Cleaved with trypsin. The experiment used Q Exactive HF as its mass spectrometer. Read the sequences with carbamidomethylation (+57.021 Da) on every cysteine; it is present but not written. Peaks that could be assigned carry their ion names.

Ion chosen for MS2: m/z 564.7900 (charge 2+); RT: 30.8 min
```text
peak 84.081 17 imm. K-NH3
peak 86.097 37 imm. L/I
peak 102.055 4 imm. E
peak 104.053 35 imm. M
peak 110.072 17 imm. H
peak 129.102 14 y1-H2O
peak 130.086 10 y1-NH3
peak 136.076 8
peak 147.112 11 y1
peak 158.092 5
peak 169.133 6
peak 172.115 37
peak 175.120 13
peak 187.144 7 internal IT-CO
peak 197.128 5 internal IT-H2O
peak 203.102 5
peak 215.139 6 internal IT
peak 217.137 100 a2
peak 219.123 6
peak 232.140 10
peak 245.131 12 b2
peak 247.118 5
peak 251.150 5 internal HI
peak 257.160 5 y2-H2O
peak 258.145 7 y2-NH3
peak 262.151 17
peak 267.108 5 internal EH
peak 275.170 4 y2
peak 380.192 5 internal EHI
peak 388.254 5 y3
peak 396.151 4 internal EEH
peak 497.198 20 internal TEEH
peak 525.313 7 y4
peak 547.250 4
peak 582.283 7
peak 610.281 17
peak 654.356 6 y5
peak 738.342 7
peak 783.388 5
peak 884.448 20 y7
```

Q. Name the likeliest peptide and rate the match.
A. MITEEHIQK
Est. probability: 99%

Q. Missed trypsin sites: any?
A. Count: 0.

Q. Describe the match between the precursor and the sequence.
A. From the calculated m/z, 564.7895, an error of +0.8 ppm follows.

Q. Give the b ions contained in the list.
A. b2.

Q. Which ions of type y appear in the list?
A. y1, y2, y3, y4, y5 and y7.